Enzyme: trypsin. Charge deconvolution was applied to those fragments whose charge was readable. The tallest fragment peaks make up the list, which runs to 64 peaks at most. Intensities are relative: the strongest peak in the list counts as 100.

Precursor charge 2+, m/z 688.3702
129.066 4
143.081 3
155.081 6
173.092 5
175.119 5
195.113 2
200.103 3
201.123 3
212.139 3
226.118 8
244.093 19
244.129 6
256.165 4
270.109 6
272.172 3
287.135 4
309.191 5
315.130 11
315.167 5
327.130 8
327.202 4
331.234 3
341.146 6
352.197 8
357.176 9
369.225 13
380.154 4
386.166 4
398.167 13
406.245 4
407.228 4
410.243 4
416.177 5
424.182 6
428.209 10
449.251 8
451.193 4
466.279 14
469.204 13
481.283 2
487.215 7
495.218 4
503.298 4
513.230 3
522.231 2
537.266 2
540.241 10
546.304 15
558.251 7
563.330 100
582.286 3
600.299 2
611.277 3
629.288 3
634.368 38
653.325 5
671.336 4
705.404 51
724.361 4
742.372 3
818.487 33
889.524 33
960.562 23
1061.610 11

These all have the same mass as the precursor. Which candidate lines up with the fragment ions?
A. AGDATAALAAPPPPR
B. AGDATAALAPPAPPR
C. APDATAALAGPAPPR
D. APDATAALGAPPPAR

A: AGDATAALAAPPPPR. Matched ions (b and y): 19 for A, 17 for B, 3 for C and 1 for D.

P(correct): 0.99
Marked peaks: 129.066 = b2; 143.081 = int(AA); 155.081 = int(AT-H2O); 173.092 = int(AT); 175.119 = y1; 195.113 = int(PP); 226.118 = int(ATA-H2O); 244.093 = b3; 244.129 = int(ATA); 256.165 = int(AAL); 272.172 = y2; 287.135 = a4; 315.130 = b4; 315.167 = int(ATAA); 327.202 = int(AALA); 352.197 = y3-NH3; 369.225 = y3; 398.167 = b5-H2O; 416.177 = b5; 449.251 = y4-NH3; 466.279 = y4; 469.204 = b6-H2O; 487.215 = b6; 540.241 = b7-H2O; 546.304 = y5-NH3; 558.251 = b7; 563.330 = y5; 634.368 = y6; 653.325 = b8-H2O; 671.336 = b8; 705.404 = y7; 724.361 = b9-H2O; 742.372 = b9; 818.487 = y8; 889.524 = y9; 960.562 = y10; 1061.610 = y11